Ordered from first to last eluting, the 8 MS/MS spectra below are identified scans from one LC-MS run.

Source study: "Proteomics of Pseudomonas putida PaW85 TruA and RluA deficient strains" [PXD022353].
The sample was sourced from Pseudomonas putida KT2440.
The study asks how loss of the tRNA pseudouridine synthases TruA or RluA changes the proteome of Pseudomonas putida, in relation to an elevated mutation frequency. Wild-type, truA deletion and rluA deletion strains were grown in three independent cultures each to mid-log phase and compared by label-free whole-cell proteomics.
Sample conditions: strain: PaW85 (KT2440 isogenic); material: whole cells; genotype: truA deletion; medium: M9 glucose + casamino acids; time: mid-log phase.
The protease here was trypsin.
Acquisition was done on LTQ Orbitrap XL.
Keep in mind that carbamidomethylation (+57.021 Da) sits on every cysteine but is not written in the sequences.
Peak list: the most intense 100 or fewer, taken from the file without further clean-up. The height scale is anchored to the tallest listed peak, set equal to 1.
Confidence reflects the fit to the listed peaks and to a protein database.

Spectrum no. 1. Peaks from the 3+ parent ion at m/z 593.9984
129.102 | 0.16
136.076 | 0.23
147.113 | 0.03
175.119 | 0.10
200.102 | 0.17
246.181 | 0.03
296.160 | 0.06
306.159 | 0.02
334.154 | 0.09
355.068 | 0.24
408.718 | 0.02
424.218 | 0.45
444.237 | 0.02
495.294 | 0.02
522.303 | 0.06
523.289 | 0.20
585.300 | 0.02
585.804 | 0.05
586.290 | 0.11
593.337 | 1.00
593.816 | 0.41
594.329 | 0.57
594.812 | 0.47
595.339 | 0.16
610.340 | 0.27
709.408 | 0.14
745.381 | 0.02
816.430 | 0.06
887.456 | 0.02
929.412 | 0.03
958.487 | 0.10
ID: RMIGVMGAAALVGLHQR
Certainty: 85%
Alternative assignments: another sequence or form (15%)
Mods: none; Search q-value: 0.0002
Fragment assignments: y1 = 175.119, y5 = 610.340, y6 = 709.408, b7 = 745.381, b8 = 816.430, b8++ = 408.718, b9 = 887.456, b9++ = 444.237, b10 = 958.487, internal GAA = 200.102

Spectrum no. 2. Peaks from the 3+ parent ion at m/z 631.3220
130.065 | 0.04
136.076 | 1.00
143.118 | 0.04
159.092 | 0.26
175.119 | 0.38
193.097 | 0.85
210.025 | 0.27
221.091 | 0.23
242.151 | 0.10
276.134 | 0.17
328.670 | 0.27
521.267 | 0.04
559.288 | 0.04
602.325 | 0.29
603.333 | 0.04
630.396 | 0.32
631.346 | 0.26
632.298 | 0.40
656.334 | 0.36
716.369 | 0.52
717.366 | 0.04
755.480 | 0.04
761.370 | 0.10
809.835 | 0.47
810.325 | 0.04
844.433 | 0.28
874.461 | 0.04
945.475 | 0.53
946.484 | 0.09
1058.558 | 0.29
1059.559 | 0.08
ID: GYDSAGLAVLTQNGELQR
Certainty: 90%
Alternative assignments: none close
Mods: none; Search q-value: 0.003
Fragment assignments: y1 = 175.119, y5 = 602.325, y6 = 716.369, y7 = 844.433, y8 = 945.475, y9 = 1058.558, b2 = 221.091, y9-NH3++ = 521.267, a2 = 193.097, precursor++ = 946.484, internal LQ = 242.151, Imm-Y = 136.076, y5 13C = 603.333, y6 13C = 717.366, y9 13C = 1059.559

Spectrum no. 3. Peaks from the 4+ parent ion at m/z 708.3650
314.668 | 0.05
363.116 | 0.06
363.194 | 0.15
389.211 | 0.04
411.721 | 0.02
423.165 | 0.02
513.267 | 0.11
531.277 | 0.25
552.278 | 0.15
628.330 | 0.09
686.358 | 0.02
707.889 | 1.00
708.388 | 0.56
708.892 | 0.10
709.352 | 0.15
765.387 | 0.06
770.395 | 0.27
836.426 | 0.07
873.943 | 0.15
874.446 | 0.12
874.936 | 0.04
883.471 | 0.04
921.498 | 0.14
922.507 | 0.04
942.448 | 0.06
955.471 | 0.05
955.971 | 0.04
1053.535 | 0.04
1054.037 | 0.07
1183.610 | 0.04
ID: KAETTPPPVYPESHLSFLANVYNQK
Certainty: 90%
Alternative assignments: none close
Mods: none; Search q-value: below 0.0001
Fragment assignments: y3 = 389.211, y4 = 552.278, y6 = 765.387, y7 = 836.426, y10 = 1183.610, y15++ = 873.943, y16++ = 955.471, y18++ = 1053.535, b5 = 531.277, b6 = 628.330, b6++ = 314.668, b7++ = 363.194, b8++ = 411.721, b9 = 921.498, b5-H2O = 513.267, y15++ 13C = 874.446, b9 13C = 922.507, y16++ 13C = 955.971, y18++ 13C = 1054.037

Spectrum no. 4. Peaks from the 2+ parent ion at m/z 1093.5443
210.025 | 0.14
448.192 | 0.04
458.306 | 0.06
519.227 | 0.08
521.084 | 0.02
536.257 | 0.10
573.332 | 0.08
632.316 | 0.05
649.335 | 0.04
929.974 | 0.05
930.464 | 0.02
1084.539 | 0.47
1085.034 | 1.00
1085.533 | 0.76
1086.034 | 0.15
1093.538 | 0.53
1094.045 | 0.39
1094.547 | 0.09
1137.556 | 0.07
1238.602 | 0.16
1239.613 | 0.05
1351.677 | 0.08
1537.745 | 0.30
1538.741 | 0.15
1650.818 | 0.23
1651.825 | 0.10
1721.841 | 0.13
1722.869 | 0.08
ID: QAQHALGEITGAFSSDDLLGR
Certainty: 90%
Alternative assignments: none close
Mods: none; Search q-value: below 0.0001
Fragment assignments: y4 = 458.306, y5 = 573.332, y11 = 1137.556, y12 = 1238.602, y13 = 1351.677, y15 = 1537.745, y16 = 1650.818, y17 = 1721.841, y18++ = 929.974, b5 = 536.257, b6 = 649.335, b4-NH3 = 448.192, b5-NH3 = 519.227, b6-NH3 = 632.316, b9-H2O = 930.464, precursor-H2O++ = 1084.539, precursor-NH3++ = 1085.034, precursor++ = 1093.538, precursor-NH3++ 13C = 1085.533, precursor-NH3++ 13C2 = 1086.034, precursor++ 13C = 1094.045, precursor++ 13C2 = 1094.547, y12 13C = 1239.613, y15 13C = 1538.741, y16 13C = 1651.825

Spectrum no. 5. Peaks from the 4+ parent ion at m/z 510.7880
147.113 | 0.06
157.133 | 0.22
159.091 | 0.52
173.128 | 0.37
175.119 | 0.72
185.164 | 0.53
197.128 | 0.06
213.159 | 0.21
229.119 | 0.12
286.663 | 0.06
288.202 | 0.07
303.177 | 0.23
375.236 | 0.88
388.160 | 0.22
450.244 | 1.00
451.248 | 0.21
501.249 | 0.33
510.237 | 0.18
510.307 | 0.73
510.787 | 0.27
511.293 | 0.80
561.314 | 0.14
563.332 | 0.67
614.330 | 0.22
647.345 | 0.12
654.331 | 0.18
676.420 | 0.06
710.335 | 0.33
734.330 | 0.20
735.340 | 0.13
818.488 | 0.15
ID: VLDSAGEKTHALAALLFQR
Certainty: 90%
Alternative assignments: none close
Mods: none; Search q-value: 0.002
Fragment assignments: y1 = 175.119, y2 = 303.177, y3 = 450.244, y4 = 563.332, y5 = 676.420, y7 = 818.488, b2 = 213.159, b13++ = 647.345, a2 = 185.164, precursor++++ = 510.787, internal LD = 229.119, y3 13C = 451.248

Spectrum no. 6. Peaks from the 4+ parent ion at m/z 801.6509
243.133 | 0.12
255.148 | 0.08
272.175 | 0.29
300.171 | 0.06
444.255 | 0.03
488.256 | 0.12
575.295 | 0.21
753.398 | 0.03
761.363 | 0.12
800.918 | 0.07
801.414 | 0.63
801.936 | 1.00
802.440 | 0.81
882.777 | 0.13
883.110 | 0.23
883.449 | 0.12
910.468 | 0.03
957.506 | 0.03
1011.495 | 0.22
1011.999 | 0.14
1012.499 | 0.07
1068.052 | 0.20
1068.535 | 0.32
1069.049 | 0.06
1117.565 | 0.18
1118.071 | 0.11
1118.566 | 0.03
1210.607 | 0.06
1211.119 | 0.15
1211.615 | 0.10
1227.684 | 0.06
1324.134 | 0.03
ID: WLSANPDWVLSDILVTHHHNDHVGGVER
Certainty: 90%
Alternative assignments: none close
Mods: none; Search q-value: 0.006
Fragment assignments: y7 = 753.398, y16++ = 910.468, y18++ = 1011.495, y19++ = 1068.052, y20++ = 1117.565, y21++ = 1210.607, b2 = 300.171, a2 = 272.175, precursor+++ = 1068.535, y18++ 13C = 1011.999, y18++ 13C2 = 1012.499, y20++ 13C = 1118.071, y20++ 13C2 = 1118.566, y21++ 13C = 1211.119, y21++ 13C2 = 1211.615

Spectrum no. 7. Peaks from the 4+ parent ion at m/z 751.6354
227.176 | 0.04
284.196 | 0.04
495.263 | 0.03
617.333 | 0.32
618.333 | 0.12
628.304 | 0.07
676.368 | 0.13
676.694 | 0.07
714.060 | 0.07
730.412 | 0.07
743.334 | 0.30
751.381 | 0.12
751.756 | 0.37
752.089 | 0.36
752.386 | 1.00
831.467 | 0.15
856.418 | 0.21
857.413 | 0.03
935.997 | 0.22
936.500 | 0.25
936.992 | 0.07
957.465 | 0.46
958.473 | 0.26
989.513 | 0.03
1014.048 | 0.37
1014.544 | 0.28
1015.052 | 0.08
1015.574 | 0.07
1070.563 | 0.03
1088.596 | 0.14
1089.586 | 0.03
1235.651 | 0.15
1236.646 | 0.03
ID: KHYLGLNYVFPIASDQSLTLDFNGYK
Certainty: 90%
Alternative assignments: none close
Mods: none; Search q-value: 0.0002
Fragment assignments: y5 = 628.304, y6 = 743.334, y7 = 856.418, y8 = 957.465, y9 = 1070.563, b8 = 989.513, b8++ = 495.263, b9 = 1088.596, b10 = 1235.651, internal LGL = 284.196, y8 13C = 958.473, b10 13C = 1236.646

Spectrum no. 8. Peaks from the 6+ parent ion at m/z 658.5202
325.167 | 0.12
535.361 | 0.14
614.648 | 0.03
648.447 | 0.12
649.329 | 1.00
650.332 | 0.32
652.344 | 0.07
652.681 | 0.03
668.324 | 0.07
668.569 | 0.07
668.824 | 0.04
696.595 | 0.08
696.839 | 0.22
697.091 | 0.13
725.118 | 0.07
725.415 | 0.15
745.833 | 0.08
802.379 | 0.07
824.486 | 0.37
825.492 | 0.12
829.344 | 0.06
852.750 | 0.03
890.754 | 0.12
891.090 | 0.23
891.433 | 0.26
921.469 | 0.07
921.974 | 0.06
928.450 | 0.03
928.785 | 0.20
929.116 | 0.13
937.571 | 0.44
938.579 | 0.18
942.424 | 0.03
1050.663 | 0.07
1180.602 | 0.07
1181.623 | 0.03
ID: TSTPKPLVLIILDGFGHSDIPEHNAIFAANKPVYDR
Certainty: 90%
Alternative assignments: none close
Mods: none; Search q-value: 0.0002
Fragment assignments: y5 = 649.329, y5++ = 325.167, y10 = 1180.602, y16++ = 921.469, y16+++ = 614.648, y17+++ = 652.344, y24+++ = 890.754, y25+++ = 928.450, b7 = 725.415, b8 = 824.486, b9 = 937.571, b10 = 1050.663, internal PKPLV = 535.361, internal PKPLVL = 648.447, y5 13C = 650.332, y17+++ 13C = 652.681, b8 13C = 825.492, y24+++ 13C = 891.090, y24+++ 13C2 = 891.433, y16++ 13C = 921.974, b9 13C = 938.579